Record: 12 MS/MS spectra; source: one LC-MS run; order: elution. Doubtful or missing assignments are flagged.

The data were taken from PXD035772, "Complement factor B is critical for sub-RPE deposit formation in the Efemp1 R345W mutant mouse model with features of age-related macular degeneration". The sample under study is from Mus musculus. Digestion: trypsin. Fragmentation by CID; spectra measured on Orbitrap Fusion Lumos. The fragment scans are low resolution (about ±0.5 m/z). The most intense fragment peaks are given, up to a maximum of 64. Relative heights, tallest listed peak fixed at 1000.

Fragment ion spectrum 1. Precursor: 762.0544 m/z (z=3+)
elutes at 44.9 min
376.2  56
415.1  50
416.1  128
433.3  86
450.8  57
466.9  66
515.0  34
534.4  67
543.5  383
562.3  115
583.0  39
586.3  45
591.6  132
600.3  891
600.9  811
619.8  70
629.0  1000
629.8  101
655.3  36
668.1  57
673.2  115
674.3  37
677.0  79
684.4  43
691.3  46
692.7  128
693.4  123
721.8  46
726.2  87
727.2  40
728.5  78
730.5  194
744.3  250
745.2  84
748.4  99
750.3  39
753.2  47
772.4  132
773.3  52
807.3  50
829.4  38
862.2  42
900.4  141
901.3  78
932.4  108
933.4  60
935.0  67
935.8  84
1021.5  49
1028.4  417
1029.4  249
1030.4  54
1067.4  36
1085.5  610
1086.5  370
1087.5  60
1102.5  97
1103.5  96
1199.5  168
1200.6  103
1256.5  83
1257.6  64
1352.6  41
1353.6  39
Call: [+229.1629]-GEP[+15.9949]GSVGAQGPP[+15.9949]GPSGEEGK[+229.1629]
Estimated probability: 75%
Peak labels:
  376.2 y1
  416.1 b2
  433.3 y2
  466.9 y7^2+
  543.5 b10^2+
  562.3 y3
  586.3 b4
  600.3 y10^2+
  619.8 y11-H2O^2+
  629.0 y11^2+
  655.3 b5-H2O
  673.2 b5
  691.3 y4
  692.7 y12^2+
  728.5 y13^2+
  744.3 a6
  748.4 y5
  772.4 b6
  773.3 b6 isotope
  829.4 b7
  900.4 b8
  901.3 b8 isotope
  932.4 y7
  933.4 y7 isotope
  935.0 y18^2+
  1028.4 b9
  1029.4 b9 isotope
  1085.5 b10
  1086.5 b10 isotope
  1102.5 y9
  1199.5 y10
  1200.6 y10 isotope
  1256.5 y11
  1257.6 y11 isotope
  1352.6 b13
  1353.6 b13 isotope

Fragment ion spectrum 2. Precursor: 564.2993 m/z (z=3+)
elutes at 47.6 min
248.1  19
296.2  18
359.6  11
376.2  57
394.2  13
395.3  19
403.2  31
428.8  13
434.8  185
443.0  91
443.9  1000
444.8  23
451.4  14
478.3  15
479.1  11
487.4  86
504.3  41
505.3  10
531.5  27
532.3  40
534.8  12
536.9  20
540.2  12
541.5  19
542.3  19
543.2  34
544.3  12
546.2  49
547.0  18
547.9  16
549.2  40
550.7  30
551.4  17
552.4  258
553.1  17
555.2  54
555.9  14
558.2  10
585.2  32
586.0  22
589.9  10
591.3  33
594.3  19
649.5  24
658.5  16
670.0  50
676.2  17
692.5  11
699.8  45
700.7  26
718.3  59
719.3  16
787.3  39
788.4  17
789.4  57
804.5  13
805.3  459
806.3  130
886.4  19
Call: [+229.1629]-GGMN[+0.9840]GASPPTSQK[+229.1629]
Estimated probability: 90%
Peak labels:
  376.2 y1
  403.2 b7^2+
  434.8 y6-H2O^2+
  443.0 b8-H2O^2+
  443.9 y6^2+
  487.4 y7^2+
  504.3 y2
  505.3 y2 isotope
  550.7 b10^2+
  585.2 b11-H2O^2+
  591.3 y3
  649.5 b12-H2O^2+
  718.3 b6
  719.3 b6 isotope
  787.3 b7-H2O
  788.4 b7-H2O isotope
  789.4 y5
  805.3 b7
  806.3 b7 isotope

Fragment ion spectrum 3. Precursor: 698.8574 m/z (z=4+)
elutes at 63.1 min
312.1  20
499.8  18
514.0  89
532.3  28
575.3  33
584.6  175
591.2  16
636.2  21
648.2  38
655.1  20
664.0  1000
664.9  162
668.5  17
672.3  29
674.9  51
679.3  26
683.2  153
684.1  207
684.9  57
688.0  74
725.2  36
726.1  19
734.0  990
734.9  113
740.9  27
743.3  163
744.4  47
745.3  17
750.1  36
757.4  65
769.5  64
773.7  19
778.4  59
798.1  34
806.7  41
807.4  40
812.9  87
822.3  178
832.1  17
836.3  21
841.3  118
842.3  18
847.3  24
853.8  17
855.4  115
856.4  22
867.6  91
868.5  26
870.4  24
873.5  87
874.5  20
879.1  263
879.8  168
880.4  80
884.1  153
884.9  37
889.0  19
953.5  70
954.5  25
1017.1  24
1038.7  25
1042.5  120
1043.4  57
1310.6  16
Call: [+229.1629]-GSTGPAGIRGPNGDAGRP[+15.9949]GEP[+15.9949]GLMGPR
Estimated probability: 60%
Runners-up: [+229.1629]-GSTGPAGIRGPNGDAGRP[+15.9949]GEPGLM[+15.9949]GPR (prob. 10%)
Peak labels for the first candidate:
  514.0 b9^2+
  532.3 b4
  584.6 b17^3+
  664.0 y13^2+
  672.3 a6
  684.1 b20^3+
  734.0 b14^2+
  743.3 y7
  744.4 y7 isotope
  750.1 y15^2+
  757.4 b7
  769.5 b15^2+
  822.3 b24^3+
  841.3 b25^3+
  855.4 y17^2+ or y8-NH3
  870.4 b8
  873.5 b26^3+
  884.1 y18^2+
  1042.5 y10
  1043.4 y10 isotope

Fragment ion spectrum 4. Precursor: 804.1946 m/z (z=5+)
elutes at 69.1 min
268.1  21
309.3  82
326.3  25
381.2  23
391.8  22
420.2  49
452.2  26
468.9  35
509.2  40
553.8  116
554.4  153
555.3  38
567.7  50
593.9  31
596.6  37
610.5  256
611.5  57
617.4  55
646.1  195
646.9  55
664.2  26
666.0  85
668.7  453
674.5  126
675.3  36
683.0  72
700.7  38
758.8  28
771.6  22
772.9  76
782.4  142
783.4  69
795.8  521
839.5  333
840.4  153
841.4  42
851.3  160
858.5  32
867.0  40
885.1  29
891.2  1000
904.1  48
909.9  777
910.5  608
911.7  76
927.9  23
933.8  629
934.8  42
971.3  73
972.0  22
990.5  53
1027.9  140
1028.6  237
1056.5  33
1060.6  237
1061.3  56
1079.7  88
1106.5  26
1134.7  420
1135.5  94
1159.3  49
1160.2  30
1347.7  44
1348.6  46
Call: [+229.1629]-GPP[+15.9949]GPMGPP[+15.9949]GLAGP[+15.9949]PGESGREGSP[+15.9949]GAEGSP[+15.9949]GRDGAP[+15.9949]GAK[+229.1629]
Estimated probability: 20%
Runners-up: [+229.1629]-GP[+15.9949]PGPMGPP[+15.9949]GLAGPP[+15.9949]GESGREGSP[+15.9949]GAEGSP[+15.9949]GRDGAP[+15.9949]GAK[+229.1629] (prob. 20%)
Peak labels for the first candidate:
  309.3 y4^2+
  553.8 b10^2+
  554.4 b4
  555.3 b4 isotope
  593.9 y10^2+
  610.5 b11^2+
  617.4 y4
  646.1 b12^2+
  666.0 y12^2+
  674.5 b13^2+
  782.4 b6
  783.4 b6 isotope
  839.5 b7
  840.4 b7 isotope
  851.3 y16^2+
  891.2 y26^3+
  909.9 y27^3+
  933.8 y28^3+
  1027.9 y31^3+
  1060.6 y32^3+
  1106.5 b10
  1159.3 b23^2+
  1347.7 b13
  1348.6 b13 isotope

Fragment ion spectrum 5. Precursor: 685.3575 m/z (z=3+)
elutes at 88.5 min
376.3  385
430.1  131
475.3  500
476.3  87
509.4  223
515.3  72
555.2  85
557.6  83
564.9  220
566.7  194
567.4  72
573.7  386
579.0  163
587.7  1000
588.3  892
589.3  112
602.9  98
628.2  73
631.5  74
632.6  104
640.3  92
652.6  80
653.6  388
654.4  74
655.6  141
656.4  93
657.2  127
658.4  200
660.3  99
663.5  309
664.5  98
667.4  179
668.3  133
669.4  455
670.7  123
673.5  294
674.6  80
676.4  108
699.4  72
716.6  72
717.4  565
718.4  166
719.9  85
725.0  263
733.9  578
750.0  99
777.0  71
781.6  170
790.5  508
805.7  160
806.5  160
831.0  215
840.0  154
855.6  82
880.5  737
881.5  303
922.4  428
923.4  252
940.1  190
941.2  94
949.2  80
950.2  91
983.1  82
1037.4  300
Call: [+229.1629]-TQYQGDN[+0.9840]HYELVK[+229.1629]
Estimated probability: 70%
Runners-up: [+229.1629]-TQ[+0.9840]YQGDNHYELVK[+229.1629] (prob. 15%); [+229.1629]-TQYQ[+0.9840]GDNHYELVK[+229.1629] (prob. 10%)
Peak labels for the first candidate:
  376.3 y1
  475.3 y2
  476.3 y2 isotope
  509.4 y6^2+
  566.7 y7^2+
  587.7 b8^2+
  588.3 y3
  589.3 y3 isotope
  660.3 b9-H2O^2+
  669.4 b9^2+
  699.4 y4-H2O
  717.4 y4
  718.4 y4 isotope
  725.0 b10-H2O^2+
  733.9 b10^2+
  790.5 b11^2+
  831.0 b12-H2O^2+
  840.0 b12^2+
  880.5 y5
  881.5 y5 isotope
  922.4 b6
  923.4 b6 isotope
  1037.4 b7

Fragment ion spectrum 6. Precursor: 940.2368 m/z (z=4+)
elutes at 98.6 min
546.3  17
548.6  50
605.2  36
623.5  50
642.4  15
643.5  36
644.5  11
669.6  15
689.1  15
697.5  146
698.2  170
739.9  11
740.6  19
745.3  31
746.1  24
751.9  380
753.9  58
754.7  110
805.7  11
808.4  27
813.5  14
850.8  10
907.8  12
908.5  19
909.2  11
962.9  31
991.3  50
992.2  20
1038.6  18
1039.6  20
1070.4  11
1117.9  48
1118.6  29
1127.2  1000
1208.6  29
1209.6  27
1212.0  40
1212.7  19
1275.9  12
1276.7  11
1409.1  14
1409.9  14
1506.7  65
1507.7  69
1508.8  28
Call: [+229.1629]-GDSGPP[+15.9949]GPQGLQGIP[+15.9949]GTGGPP[+15.9949]GENGK[+229.1629]P[+15.9949]GEP[+15.9949]GPK[+229.1629]
Estimated probability: 15%
Runners-up: [+229.1629]-GDSGPP[+15.9949]GPQGLQGIP[+15.9949]GTGGP[+15.9949]P[+15.9949]GENGK[+229.1629]PGEP[+15.9949]GPK[+229.1629] (prob. 15%)
Peak labels for the first candidate:
  697.5 b13^2+
  751.9 y19^3+
  808.4 y21^3+
  991.3 y16^2+
  1208.6 b11
  1209.6 b11 isotope
  1212.0 y21^2+
  1506.7 b14
  1507.7 b14 isotope

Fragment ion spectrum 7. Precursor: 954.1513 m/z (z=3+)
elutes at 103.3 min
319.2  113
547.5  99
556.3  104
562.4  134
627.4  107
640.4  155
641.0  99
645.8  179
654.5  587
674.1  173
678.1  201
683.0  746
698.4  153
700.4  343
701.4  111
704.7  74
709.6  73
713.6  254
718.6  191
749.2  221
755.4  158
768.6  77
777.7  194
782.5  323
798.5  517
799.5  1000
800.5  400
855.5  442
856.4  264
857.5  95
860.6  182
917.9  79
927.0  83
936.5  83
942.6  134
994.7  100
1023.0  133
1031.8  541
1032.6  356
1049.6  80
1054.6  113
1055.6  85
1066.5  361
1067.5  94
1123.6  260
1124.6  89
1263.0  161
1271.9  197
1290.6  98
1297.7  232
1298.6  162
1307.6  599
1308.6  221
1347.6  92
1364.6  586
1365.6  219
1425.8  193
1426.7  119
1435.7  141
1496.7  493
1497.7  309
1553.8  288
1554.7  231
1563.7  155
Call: [+229.1629]-GENGIVGPTGSVGAAGPSGPNGPP[+15.9949]GP[+15.9949]VGSR
Estimated probability: 30%
Runners-up: [+229.1629]-GENGIVGPTGSVGAAGPSGPNGP[+15.9949]P[+15.9949]GPVGSR (prob. 5%)
Peak labels for the first candidate:
  319.2 y3
  562.4 y12^2+
  654.5 y14^2+
  683.0 y15^2+
  700.4 b5
  709.6 y16-H2O^2+
  718.6 y16^2+
  749.2 b15^2+
  768.6 b16-H2O^2+
  777.7 b16^2+
  782.5 y18^2+
  798.5 y8
  799.5 b6
  800.5 b6 isotope
  855.5 y9
  860.6 b18-H2O^2+
  936.5 b8-NH3
  994.7 b21-H2O^2+ or y23-NH3^2+
  1031.8 y24^2+ or b22^2+
  1049.6 y11-NH3
  1054.6 b9
  1055.6 b9 isotope
  1066.5 y11
  1067.5 y11 isotope
  1123.6 y12
  1124.6 y12 isotope
  1271.9 b27^2+
  1290.6 y14-NH3
  1297.7 b12
  1298.6 b12 isotope
  1307.6 y14
  1308.6 y14 isotope
  1347.6 y15-NH3
  1364.6 y15
  1365.6 y15 isotope
  1425.8 b14
  1426.7 b14 isotope
  1435.7 y16
  1496.7 b15
  1497.7 b15 isotope
  1553.8 b16
  1554.7 b16 isotope
  1563.7 y18

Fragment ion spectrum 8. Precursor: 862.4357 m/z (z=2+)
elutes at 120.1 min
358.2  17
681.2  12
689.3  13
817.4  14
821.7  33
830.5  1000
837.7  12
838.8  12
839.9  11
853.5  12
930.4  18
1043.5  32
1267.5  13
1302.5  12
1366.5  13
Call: [+229.1629]-QVCEQLISGQM[+15.9949]SR
Estimated probability: 90%
Peak labels:
  358.2 b1
  689.3 b4
  817.4 b5
  930.4 b6
  1043.5 b7

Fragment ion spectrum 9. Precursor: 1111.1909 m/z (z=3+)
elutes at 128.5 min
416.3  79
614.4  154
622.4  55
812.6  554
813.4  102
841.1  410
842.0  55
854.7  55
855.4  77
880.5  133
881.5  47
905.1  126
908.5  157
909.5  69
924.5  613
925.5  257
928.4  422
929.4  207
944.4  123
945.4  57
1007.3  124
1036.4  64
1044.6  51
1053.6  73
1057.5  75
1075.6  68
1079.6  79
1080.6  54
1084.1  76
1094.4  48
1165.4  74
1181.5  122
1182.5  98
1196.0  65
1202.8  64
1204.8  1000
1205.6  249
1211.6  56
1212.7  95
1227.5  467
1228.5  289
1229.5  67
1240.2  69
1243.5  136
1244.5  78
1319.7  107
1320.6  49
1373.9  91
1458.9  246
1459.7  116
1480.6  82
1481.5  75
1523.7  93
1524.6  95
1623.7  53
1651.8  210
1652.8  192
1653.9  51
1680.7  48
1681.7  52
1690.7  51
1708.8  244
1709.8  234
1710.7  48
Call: [+229.1629]-GLP[+15.9949]GP[+15.9949]P[+15.9949]GAP[+15.9949]GPQGFQGPP[+15.9949]GEP[+15.9949]GEP[+15.9949]GGSGPMGPR
Estimated probability: 20%
Runners-up: [+229.1629]-GLP[+15.9949]GP[+15.9949]P[+15.9949]GAP[+15.9949]GPQGFQGPP[+15.9949]GEP[+15.9949]GEPGGSGPM[+15.9949]GPR (prob. 5%)
Peak labels for the first candidate:
  614.4 y6 or y13^2+
  812.6 y17^2+
  841.1 y18^2+
  855.4 b16^2+
  905.1 y19^2+
  924.5 b8
  925.5 b8 isotope
  928.4 y10
  929.4 y10 isotope
  1007.3 y21^2+
  1057.5 y11
  1094.4 b10
  1202.8 b23^2+
  1204.8 y25^2+
  1227.5 y13
  1228.5 y13 isotope
  1240.2 y26^2+
  1319.7 b12
  1320.6 b12 isotope
  1523.7 b14 or y32^2+
  1623.7 y17
  1651.8 b15
  1652.8 b15 isotope
  1680.7 y18
  1681.7 y18 isotope
  1708.8 b16
  1709.8 b16 isotope

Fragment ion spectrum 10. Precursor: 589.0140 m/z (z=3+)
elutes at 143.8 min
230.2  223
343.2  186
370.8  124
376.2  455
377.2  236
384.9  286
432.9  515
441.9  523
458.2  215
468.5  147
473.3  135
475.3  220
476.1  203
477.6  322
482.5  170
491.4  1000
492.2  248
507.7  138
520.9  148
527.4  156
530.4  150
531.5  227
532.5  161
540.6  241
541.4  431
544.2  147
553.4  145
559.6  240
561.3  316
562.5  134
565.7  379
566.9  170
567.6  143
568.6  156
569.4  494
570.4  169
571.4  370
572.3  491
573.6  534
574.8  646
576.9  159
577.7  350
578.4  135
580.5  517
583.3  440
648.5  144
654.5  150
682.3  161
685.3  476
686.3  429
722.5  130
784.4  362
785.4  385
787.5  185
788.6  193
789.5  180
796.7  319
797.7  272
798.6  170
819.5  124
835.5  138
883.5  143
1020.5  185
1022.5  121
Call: [+229.1629]-AVQH[+15.9949]SNVVINLIGR
Estimated probability: 25%
Peak labels:
  343.2 y6^2+
  384.9 b5^2+
  458.2 y4
  491.4 b7^2+
  540.6 b8^2+
  572.3 y5
  583.3 parent-H2O^3+
  654.5 b10^2+
  685.3 y6
  784.4 y7
  883.5 y8

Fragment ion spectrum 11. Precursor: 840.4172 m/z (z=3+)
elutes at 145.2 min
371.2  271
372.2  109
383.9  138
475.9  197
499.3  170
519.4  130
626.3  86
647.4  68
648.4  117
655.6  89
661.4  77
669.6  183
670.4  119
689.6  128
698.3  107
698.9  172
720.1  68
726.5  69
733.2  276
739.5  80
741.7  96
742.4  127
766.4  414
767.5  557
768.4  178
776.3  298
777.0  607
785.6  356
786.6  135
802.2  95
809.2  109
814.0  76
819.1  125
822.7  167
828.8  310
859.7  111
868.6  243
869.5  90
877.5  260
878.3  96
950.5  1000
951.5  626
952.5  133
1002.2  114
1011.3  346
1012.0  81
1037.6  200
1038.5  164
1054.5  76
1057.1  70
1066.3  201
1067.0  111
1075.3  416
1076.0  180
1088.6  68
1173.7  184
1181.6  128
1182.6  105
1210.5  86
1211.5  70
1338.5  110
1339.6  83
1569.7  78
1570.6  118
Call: [+229.1629]-AAFEW[+3.9949]NEEGAGSSPSPGLQPVR
Estimated probability: 85%
Peak labels:
  371.2 y3
  383.9 y7^2+
  475.9 y9^2+
  499.3 y4
  519.4 y10^2+ or b3
  648.4 b4
  655.6 y14^2+
  698.3 b11^2+
  720.1 y15^2+
  741.7 b12^2+
  766.4 y7
  785.6 b13^2+
  868.6 b15-H2O^2+
  877.5 b15^2+
  950.5 y9
  951.5 y9 isotope
  1011.3 b18^2+
  1037.6 y10
  1038.5 y10 isotope
  1075.3 b19^2+
  1181.6 y12
  1210.5 b8
  1211.5 b8 isotope
  1338.5 b10
  1339.6 b10 isotope
  1569.7 b13

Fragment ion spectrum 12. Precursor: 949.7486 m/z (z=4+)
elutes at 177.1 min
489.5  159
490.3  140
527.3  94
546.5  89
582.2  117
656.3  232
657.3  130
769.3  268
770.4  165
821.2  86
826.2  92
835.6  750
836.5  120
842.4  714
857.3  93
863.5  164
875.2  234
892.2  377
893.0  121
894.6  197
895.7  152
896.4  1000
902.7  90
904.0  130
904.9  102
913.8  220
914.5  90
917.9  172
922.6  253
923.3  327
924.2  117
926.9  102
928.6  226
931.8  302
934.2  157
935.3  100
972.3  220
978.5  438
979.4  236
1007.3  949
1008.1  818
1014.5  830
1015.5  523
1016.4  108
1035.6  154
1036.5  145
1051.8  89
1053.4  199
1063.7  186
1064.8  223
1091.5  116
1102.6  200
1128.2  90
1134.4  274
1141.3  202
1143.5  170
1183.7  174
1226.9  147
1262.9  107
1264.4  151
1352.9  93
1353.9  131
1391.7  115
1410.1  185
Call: [+229.1629]-PGEATETVPATEQELPQPQAETAVLPM[+15.9949]SSALK[+229.1629] with an M+1 precursor
Estimated probability: 70%
Runners-up: [+229.1629]-PGEATETVPATEQELPQ[+0.9840]PQAETAVLPM[+15.9949]SSALK[+229.1629] (prob. 5%)
Peak labels for the first candidate:
  489.5 y2
  546.5 y8^2+
  835.6 b14^2+
  863.5 y6-H2O
  892.2 b15^2+
  894.6 y15^2+
  931.8 b16-H2O^2+
  978.5 y7
  979.4 y7 isotope
  1007.3 y17^2+
  1014.5 b8
  1015.5 b8 isotope
  1053.4 b18^2+
  1063.7 y18^2+
  1091.5 y8
  1128.2 y19^2+
  1352.9 b24^2+